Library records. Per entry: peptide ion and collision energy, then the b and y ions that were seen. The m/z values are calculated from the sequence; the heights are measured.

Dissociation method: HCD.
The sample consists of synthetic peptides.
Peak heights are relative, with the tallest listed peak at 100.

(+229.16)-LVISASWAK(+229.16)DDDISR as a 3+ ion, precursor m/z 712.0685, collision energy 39
175.119	51	y1
262.151	13	y2
343.254	82	b1
375.235	100	y3
442.323	60	b2
490.262	46	y4
539.291	4	y7++
555.407	24	b3
574.809	5	y8++
605.289	29	y5
642.439	14	b4
667.849	4	y9++
707.945	5	b9++
711.365	4	y10++
713.476	11	b5
720.316	6	y6
746.883	4	y11++
765.458	10	b10++
790.399	10	y12++
800.508	12	b6
822.972	10	b11++
846.941	10	y13++
880.485	27	b12++
896.476	13	y14++
937.027	2	b13++
980.543	7	b14++
986.587	1	b7
1057.624	2	b8
1077.574	2	y7
1148.611	3	y8
1334.690	2	y9
1421.722	2	y10

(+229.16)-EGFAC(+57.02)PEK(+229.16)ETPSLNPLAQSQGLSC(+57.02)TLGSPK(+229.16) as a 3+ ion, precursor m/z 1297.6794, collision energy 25
359.213	10	b1
473.328	85	y2
560.361	16	y3
563.303	19	b3
617.382	54	y4
634.340	10	b4
730.466	13	y5
753.887	31	b9++
794.370	18	b5
804.411	48	b10++
831.514	14	y6
831.938	11	y14++
896.453	12	b12++
937.006	85	y16++
952.995	52	b13++
991.544	29	y7
1010.017	100	b14++
1020.466	11	b7
1078.576	63	y8
1115.085	93	b16++
1142.612	45	y20++
1150.604	90	b17++
1193.136	13	y21++
1214.633	87	b18++
1248.682	54	y10
1257.657	16	y22++
1258.149	36	b19++
1322.178	77	b20++
1350.689	18	b21++
1376.740	18	y11
1407.231	74	b22++
1436.286	15	y23++
1463.773	45	y12
1506.766	13	b9
1549.334	19	y25++
1591.831	24	y13
1607.814	15	b10
1629.349	16	y26++
1637.828	43	b26++
1662.868	16	y14
1666.339	12	b27++
1709.855	54	b28++

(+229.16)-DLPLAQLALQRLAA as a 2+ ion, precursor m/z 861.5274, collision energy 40
345.197	100	b1
430.277	30	y4
458.281	34	b2
555.334	8	b3
558.336	4	y5
668.418	19	b4
671.420	5	y6
724.943	5	b11++
739.455	13	b5
742.457	8	y7
781.485	2	b12++
817.004	1	b13++
855.541	6	y8
867.514	20	b6
980.598	7	b7
983.600	7	y9
1051.635	8	b8
1054.637	9	y10
1164.719	2	b9
1167.721	4	y11
1264.774	32	y12
1292.778	1	b10
1377.858	17	y13

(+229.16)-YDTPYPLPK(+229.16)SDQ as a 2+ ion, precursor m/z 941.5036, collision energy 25
393.234	12	b1
508.260	71	b2
609.308	48	b3
637.353	3	y9++
687.877	2	y10++
706.393	2	y4
767.440	15	b9++
803.446	42	y5
810.956	8	b10++
868.469	100	b11++
869.424	27	b5
966.477	2	b6
1013.583	30	y7
1079.561	23	b7
1176.646	4	y8
1273.699	30	y9
1374.747	28	y10
1489.774	5	y11

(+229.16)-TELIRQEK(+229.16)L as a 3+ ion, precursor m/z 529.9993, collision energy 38
132.102	6	y1
331.218	11	b1
373.734	1	y4++
421.768	39	b5++
451.785	7	y5++
460.260	70	b2
485.798	7	b6++
489.360	47	y2
508.327	12	y6++
550.319	24	b7++
564.869	35	y7++
573.345	100	b3
618.402	25	y3
629.390	12	y8++
686.429	29	b4
746.461	35	y4
842.530	2	b5
1099.631	2	b7

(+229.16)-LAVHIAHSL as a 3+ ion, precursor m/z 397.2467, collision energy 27
110.071	100	immonium H
132.102	13	y1
219.134	32	y2
325.713	60	b4++
339.190	18	y6++
343.254	9	b1
356.193	13	y3
382.255	24	b5++
414.291	54	b2
417.774	28	b6++
427.230	14	y4
486.303	26	b7++
513.360	94	b3
529.819	15	b8++
540.314	20	y5
650.419	21	b4
677.373	5	y6
763.503	12	b5
834.540	22	b6

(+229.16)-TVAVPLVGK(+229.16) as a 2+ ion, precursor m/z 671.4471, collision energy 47
331.218	56	b1
376.276	13	y1
430.286	75	b2
433.297	39	y2
501.323	100	b3
532.366	21	y3
600.392	25	b4
645.450	7	y4
742.502	31	y5
810.529	2	b6
841.571	2	y6

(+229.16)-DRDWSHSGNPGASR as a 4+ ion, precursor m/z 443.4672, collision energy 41
175.119	35	y1
244.135	28	y5++
251.153	7	b2++
262.151	18	y2
308.666	40	b3++
333.188	16	y3
342.837	4	b6+++
345.197	11	b1
371.847	4	b7+++
373.183	10	y8++
390.210	100	y4
390.854	4	b8+++
401.706	3	b4++
445.222	38	b5++
487.262	61	y5
513.751	25	b6++
557.267	6	b7++
585.778	9	b8++
616.325	6	b3
642.800	5	b9++
889.437	7	b5

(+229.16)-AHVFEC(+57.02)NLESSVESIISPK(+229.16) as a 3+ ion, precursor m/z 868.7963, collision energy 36
269.171	2	b3++
301.207	6	b1
342.705	2	b4++
376.276	54	y1
407.226	16	b5++
438.266	20	b2
473.328	100	y2
487.242	19	b6++
537.335	27	b3
544.263	63	b7++
560.361	82	y3
600.805	44	b8++
665.327	38	b9++
673.445	56	y4
684.403	17	b4
708.843	8	b10++
759.435	2	y12++
786.529	7	y5
813.446	22	b5
873.561	15	y6
1002.603	11	y7
1087.519	11	b7
1200.603	9	b8
1329.646	6	b9

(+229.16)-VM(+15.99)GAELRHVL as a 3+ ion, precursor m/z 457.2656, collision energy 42
132.102	14	y1
231.170	13	y2
319.211	3	y5++
329.239	100	b1
368.229	9	y3
476.274	19	b2
501.784	44	b7++
524.330	56	y4
533.295	40	b3
570.313	4	b8++
604.333	8	b4
637.414	14	y5
733.375	10	b5
766.457	10	y6
837.494	3	y7
846.459	5	b6
894.516	4	y8

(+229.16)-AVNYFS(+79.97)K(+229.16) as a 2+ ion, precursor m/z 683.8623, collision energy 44
301.207	100	b1
376.276	49	y1
400.276	37	b2
514.319	56	b3
677.382	20	b4
824.450	6	b5

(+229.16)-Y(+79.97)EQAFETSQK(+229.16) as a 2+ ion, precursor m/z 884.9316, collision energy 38
376.276	100	y1
473.200	60	b1
504.334	36	y2
591.366	56	y3
602.242	59	b2
692.414	59	y4
730.301	59	b3
801.338	61	b4
821.457	43	y5
948.407	40	b5
968.525	39	y6
1039.562	29	y7
1077.449	41	b6
1167.621	18	y8
1265.529	6	b8
1296.663	17	y9
1393.587	7	b9